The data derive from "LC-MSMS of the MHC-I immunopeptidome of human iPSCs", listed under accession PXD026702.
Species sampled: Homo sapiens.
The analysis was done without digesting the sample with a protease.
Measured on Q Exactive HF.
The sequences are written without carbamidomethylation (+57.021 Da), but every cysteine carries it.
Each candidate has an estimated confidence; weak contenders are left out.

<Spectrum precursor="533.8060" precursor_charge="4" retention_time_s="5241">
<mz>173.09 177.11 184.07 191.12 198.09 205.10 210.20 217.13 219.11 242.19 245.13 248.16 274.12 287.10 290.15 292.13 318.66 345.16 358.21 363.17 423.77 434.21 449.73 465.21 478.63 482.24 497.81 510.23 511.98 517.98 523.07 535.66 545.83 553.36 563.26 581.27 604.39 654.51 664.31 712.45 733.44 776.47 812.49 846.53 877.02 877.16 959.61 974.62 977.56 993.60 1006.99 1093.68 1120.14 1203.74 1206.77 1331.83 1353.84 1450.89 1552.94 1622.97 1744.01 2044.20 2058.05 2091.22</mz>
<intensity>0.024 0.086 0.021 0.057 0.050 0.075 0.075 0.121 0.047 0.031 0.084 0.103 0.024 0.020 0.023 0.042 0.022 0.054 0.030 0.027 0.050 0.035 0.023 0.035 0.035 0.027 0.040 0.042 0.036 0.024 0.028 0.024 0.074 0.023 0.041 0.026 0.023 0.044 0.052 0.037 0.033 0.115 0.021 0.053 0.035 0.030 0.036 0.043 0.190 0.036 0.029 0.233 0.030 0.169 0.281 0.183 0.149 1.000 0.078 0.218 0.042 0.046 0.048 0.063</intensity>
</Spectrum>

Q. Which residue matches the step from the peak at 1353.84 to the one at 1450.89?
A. Between the peaks lies a gap of 97.05, matching proline (P), for which the residue mass is 97.05.

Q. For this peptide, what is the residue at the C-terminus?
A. T (threonine).

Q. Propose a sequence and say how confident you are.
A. FGSAFATPFLVVRHQLLKT
Estimated confidence: almost certain, 99%
Other candidates: none in contention

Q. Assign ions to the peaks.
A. 1450.89 y12, 1206.77 y10, 1093.68 y9, 1622.97 y14, 1353.84 y11, 217.13 PF-CO internal, 776.47 y13²⁺, 248.16 y2, 245.13 PF internal, 205.10 b2, 191.12 AF-CO internal, 345.16 b4-H2O, 664.31 b7-H2O, 219.11 AF internal, 292.13 b3, 510.23 b5, 563.26 b6-H2O, 497.81 y8²⁺, 712.45 PFLVVR internal, 242.19 LK internal, 358.21 PFL internal, 363.17 b4, 482.24 a5, 581.27 b6, 173.09 AT internal, 517.98 y13³⁺, 274.12 b3-H2O, 290.15 AFA internal

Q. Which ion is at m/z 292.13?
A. m/z 292.13 represents b3, namely the first 3 residues (FGS), charge 1+.